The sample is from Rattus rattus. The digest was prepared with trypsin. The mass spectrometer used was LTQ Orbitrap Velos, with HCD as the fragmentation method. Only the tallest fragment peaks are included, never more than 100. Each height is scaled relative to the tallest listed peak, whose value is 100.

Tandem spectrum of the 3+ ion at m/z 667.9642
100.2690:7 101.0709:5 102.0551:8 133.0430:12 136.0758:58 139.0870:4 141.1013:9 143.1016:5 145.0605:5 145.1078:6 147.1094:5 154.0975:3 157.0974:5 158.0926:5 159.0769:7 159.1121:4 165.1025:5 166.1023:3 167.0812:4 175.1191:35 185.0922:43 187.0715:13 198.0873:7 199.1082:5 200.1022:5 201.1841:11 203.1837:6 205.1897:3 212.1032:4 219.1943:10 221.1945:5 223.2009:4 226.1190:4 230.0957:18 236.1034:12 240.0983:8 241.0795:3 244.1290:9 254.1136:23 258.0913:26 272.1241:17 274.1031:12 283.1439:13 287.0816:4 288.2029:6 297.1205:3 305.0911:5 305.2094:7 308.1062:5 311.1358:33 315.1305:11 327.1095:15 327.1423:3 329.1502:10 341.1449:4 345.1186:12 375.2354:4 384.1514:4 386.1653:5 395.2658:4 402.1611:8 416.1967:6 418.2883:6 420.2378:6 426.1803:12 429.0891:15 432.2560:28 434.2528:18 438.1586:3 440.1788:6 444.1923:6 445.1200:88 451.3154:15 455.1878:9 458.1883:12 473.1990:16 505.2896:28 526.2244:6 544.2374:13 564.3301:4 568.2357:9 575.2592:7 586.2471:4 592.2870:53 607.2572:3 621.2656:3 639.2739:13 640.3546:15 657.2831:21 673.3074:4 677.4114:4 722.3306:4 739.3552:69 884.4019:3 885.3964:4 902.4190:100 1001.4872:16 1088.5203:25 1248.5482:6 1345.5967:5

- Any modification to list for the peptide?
  Yes. Modification(s): acetylation on the N-terminus, carbamidomethylation on C9 and carbamidomethylation on C14.

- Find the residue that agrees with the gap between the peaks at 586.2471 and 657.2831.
  Difference 71.0360, in line with alanine (A) (residue mass 71.0371).

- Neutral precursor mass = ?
  2000.871 Da, the result of (m/z minus 1.00728) times 3.

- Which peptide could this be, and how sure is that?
  [+42.0106]-AASGEQAPC[+57.0215]SVYFC[+57.0215]GSIR - 99%

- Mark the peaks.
  imm. Q at 101.0709 | imm. E at 102.0551 | imm. C(cam) at 133.0430 | imm. Y at 136.0758 | internal SG at 145.0605 | a2 at 157.0974 | y1-17 at 158.0926 | internal AS at 159.0769 | b2-18 at 167.0812 | y1 at 175.1191 | b2 at 185.0922 | internal GE at 187.0715 | internal QA at 200.1022 | internal PC[+57.0215]-28 at 230.0957 | a3 at 244.1290 | b3-18 at 254.1136 | internal PC[+57.0215] at 258.0913 | b3 at 272.1241 | internal SGE at 274.1031 | internal C[+57.0215]GS-18 at 287.0816 | y2 at 288.2029 | internal GEQ-18 at 297.1205 | internal C[+57.0215]GS at 305.0911 | internal FC[+57.0215] at 308.1062 | b4-18 at 311.1358 | internal GEQ at 315.1305 | internal PC[+57.0215]S-18 at 327.1095 | internal EQA at 329.1502 | internal PC[+57.0215]S at 345.1186 | y3 at 375.2354 | internal GEQA at 386.1653 | internal SGEQ at 402.1611 | y4 at 432.2560 | b5-18 at 440.1788 | internal PC[+57.0215]SV at 444.1923 | b5 at 458.1883 | b6-18 at 568.2357 | y5-17 at 575.2592 | b6 at 586.2471 | y5 at 592.2870 | internal PC[+57.0215]SVY at 607.2572 | b7-18 at 639.2739 | b7 at 657.2831 | y11^2 at 673.3074 | y6-17 at 722.3306 | y6 at 739.3552 | y7-18 at 884.4019 | y7-17 at 885.3964 | y7 at 902.4190 | y8 at 1001.4872 | y9 at 1088.5203 | y10 at 1248.5482 | y11 at 1345.5967

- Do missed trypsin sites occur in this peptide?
  No.

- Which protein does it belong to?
  5-hydroxymethyl-dUMP N-hydrolase (Dnph1, O35820, Rattus norvegicus), residues 2 to 19.

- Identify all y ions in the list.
  y1, y2, y3, y4, y5, y6, y7, y8, y9, y10 and y11.

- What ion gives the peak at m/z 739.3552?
  m/z 739.3552 represents y6, namely the last 6 residues (FCGSIR), charge 1+.